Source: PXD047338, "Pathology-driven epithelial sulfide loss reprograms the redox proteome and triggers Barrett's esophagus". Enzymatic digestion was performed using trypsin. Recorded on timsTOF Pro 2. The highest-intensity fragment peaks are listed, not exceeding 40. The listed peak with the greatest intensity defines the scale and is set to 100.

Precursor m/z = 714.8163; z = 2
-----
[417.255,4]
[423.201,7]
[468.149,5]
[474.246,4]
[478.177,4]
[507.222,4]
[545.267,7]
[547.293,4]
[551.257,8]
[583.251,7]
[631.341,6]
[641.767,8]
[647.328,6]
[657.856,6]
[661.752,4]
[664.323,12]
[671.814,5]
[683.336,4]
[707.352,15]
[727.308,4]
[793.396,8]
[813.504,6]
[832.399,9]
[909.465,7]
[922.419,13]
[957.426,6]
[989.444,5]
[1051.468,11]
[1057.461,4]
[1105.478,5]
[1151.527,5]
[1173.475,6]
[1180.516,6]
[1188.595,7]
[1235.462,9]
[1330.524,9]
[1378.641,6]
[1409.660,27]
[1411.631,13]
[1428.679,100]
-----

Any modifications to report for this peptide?
Yes: oxidation on M9.

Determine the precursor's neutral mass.
Result 1427.618 Da; calc: (m/z − 1.00728) × 2.

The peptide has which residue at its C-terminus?
R, that is, arginine.

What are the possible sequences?
FTEEEELQM[+15.9949]TR
Posterior probability: 0.99

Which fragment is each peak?
922.419,y7
1051.468,y8
551.257,y4
793.396,y6
423.201,y3
1180.516,y9
647.328,y5-NH3

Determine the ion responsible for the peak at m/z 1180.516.
The peak at m/z 1180.516 is assigned to y9, which represents the last 9 residues (EEEELQMTR), charge 1+.

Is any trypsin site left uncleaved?
Missed cleavages: none.

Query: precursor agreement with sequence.
Referenced to the computed m/z of 714.8192, the error is -4.1 ppm.